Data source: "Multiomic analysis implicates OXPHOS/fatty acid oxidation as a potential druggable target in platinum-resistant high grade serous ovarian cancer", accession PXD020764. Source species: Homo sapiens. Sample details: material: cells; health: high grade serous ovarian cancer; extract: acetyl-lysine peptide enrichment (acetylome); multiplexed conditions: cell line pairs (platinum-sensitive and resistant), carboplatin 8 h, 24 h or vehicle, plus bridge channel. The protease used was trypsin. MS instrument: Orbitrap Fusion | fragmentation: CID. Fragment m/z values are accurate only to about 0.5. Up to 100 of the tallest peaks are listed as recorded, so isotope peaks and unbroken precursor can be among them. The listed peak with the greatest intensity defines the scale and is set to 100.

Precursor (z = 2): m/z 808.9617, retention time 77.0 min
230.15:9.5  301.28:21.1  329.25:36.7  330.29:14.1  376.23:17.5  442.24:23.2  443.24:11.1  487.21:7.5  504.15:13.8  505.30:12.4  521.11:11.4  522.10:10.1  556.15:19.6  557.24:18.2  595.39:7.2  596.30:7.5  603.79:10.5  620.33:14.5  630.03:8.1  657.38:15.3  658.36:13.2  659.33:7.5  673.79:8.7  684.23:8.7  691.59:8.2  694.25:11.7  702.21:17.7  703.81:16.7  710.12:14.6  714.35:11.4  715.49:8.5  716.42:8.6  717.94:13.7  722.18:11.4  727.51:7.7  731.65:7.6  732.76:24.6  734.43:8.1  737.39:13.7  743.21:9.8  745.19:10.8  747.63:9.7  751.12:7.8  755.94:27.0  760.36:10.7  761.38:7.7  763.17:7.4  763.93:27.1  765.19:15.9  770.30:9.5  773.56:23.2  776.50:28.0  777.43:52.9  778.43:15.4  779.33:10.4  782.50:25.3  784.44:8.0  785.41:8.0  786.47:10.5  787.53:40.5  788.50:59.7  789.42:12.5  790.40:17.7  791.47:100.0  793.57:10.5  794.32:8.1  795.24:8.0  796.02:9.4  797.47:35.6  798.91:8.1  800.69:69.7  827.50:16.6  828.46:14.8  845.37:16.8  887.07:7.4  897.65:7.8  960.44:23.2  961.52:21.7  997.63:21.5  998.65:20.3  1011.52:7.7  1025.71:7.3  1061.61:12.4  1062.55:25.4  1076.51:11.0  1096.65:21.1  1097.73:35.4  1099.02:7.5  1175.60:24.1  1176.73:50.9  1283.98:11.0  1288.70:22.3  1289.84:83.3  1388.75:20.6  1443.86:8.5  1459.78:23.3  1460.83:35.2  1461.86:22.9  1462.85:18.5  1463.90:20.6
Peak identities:
* 301.28 = a1
* 329.25 = b1
* 442.24 = b2
* 521.11 = y3
* 620.33 = y4
* 657.38 = b4
* 714.35 = b5
* 790.40 = y5
* 827.50 = b6
* 960.44 = y7
* 997.63 = b7
* 1061.61 = y8
* 1096.65 = b8
* 1175.60 = y9
* 1288.70 = y10
Candidate: (+229.16)-VINTGIK(+42.01)VWC(+57.02)R
Certainty: high, 99%
Modifications: a TMT 6/10/11-plex tag on the N-terminus, acetylation on K7 and carbamidomethylation on C10; Monoisotopic mass: 1615.9071 Da; Precursor error: +1.1 ppm; Bonds covered: 8 of 10; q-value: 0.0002; Species: Homo sapiens; Residues the ladder does not order: W9-R11